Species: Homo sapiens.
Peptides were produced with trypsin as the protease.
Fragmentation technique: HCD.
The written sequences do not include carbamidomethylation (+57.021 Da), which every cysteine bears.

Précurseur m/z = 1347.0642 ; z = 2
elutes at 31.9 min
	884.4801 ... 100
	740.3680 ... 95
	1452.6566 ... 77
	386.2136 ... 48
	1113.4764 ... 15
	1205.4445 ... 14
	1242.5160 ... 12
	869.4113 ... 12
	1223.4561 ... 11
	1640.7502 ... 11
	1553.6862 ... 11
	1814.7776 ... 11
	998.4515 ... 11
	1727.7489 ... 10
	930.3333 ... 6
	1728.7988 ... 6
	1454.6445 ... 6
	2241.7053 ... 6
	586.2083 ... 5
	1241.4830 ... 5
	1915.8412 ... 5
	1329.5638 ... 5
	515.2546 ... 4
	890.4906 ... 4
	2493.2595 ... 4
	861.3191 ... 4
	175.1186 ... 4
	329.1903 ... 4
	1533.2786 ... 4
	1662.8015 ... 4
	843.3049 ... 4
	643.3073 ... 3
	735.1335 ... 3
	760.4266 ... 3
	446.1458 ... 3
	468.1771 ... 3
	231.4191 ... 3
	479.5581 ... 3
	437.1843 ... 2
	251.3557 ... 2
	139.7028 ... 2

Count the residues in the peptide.
Number of residues: 26.

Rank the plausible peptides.
GTGSGEDSSTSSSTPLEDEEPQEPNR
Probability: 99%
Close rivals: none

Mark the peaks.
mz,ion
740.37,y6
1452.66,y12
386.21,y3
1113.48,y9
1242.52,y10
869.41,y7
1223.46,b14-H2O
1640.75,y14
1553.69,y13
1814.78,y16
998.45,y8
1727.75,y15
586.21,b7-H2O
1241.48,b14
1915.84,y17
515.25,y4
861.32,b10-H2O
175.12,y1
643.31,y5

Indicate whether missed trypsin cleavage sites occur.
No missed cleavages.

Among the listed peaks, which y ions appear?
y1, y3, y4, y5, y6, y7, y8, y9, y10, y12, y13, y14, y15, y16 and y17.

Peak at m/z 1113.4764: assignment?
The peak at m/z 1113.4764 is assigned to y9, which represents the last 9 residues (DEEPQEPNR), charge 1+.